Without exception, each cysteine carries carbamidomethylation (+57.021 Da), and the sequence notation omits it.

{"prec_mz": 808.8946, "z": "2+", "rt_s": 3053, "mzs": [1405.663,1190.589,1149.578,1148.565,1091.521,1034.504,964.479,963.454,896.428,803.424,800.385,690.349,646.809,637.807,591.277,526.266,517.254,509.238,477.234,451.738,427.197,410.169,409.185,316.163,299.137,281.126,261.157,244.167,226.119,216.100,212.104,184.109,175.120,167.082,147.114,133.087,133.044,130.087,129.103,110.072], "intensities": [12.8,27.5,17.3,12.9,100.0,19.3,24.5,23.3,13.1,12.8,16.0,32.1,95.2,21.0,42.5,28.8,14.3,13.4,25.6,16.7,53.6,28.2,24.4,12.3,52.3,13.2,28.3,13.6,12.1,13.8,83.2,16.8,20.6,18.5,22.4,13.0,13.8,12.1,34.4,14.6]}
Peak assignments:
- y(1)-H2O, 129.103
- y(1)-NH3, 130.087
- imm(C(cam)), 133.044
- y(1), 147.114
- a(2), 184.109
- b(2), 212.104
- int(SQ), 216.100
- y(2), 261.157
- b(3)-H2O, 281.126
- b(3), 299.137
- b(4)-H2O, 409.185
- b(4)-NH3, 410.169
- b(4), 427.197
- y(4), 477.234
- b(5)-NH3, 509.238
- b(5), 526.266
- y(5), 591.277
- y(6), 690.349
- prec-NH3²⁺, 800.385
- y(7), 803.424
- y(8), 963.454
- y(9), 1034.504
- y(10), 1091.521
- y(11), 1190.589
- y(13), 1405.663
Candidate: PNSQVGACIVNSENK
Match confidence: 99%
Close rivals: none
PTMs: only the fixed ones | Monoisotopic mass: 1615.7624 Da | Bond coverage: 12 of 14 | From protein: Deoxycytidylate deaminase (DCTD, P32321) | Protein's organism: Homo sapiens | Stretches of unproven order: P1-N2, S12-E13

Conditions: Origin (species): Homo sapiens. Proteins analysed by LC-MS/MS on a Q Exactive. Experimental condition: method: Q Exactive, LC-MS/MS. Which fragmentation method? HCD.